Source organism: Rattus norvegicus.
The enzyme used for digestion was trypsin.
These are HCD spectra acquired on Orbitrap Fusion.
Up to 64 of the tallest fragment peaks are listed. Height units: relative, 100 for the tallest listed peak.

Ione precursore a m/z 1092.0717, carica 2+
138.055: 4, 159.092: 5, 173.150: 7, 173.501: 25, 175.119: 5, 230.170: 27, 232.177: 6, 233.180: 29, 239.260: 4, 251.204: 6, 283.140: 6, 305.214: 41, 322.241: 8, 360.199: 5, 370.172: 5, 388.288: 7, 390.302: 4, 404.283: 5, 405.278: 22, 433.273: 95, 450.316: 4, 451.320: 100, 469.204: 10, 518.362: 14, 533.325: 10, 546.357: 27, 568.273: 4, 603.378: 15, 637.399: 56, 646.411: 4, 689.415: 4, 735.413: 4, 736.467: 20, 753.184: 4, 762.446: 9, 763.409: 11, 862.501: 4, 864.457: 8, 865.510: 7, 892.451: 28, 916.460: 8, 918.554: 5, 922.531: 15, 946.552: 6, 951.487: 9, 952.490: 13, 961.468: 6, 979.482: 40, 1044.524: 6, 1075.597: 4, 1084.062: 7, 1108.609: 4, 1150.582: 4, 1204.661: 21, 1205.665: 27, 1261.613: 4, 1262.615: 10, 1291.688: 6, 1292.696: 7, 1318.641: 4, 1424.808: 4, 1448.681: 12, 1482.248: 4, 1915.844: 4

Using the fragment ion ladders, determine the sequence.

The uncharged mass of the precursor at m/z 1092.0717 (2+) is 2182.129 Da.

From a start of water plus a proton (19.018), the y ions read from the C-terminal end:
y1 451.320: +432.302 = K(+304.21)
y2 637.399: +186.079 = W
y3 736.467: +99.068 = V
y4 865.510: +129.043 = E
y5 922.531: +57.021 = G
y? 1204.661: +282.130 = an open gap
y? 1291.688: +87.027 = S
Interval from the last y ion to the full peptide (MH+): 891.45 = an open gap

From the N-terminus, the b series, with one proton (1.007) as its origin:
b1 433.273: +432.266 = Q with the terminal +304.21
b2 546.357: +113.084 = L/I
b3 603.378: +57.021 = G
b4 763.409: +160.031 = C(+57.02)
b5 892.451: +129.042 = E
b6 979.482: +87.031 = S
b? 1261.613: +282.131 = an open gap
b? 1318.641: +57.028 = G

Result: [+304.2071]-QLGC[+57.0215]ES[gap 282.131]GEVWK[+304.2071], incomplete where a mass is shown. Each L may be isoleucine.

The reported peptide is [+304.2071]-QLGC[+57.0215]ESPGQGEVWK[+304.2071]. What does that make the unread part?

PGQ weighs 282.133, for the gap of 282.131.
Total: 2182.134 Da calculated, 2182.129 Da from the precursor.

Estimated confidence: 0.99
Peaks accounted for: 451.320 y1, 637.399 y2, 736.467 y3, 865.510 y4, 922.531 y5, 1204.661 y8, 1291.688 y9, 433.273 b1, 546.357 b2, 603.378 b3, 763.409 b4, 892.451 b5, 979.482 b6, 1261.613 b9, 1318.641 b10, 961.468 b6-H2O, 405.278 a1, 518.362 a2, 735.413 a4, 864.457 a5, 951.487 a6, 283.140 int(PGQ), 370.172 int(SPGQ), 469.204 int(PGQGE), 568.273 int(PGQGEV), 159.092 imm W, 305.214 cleaved tag, 1205.665 y8 isotope, 1292.696 y9 isotope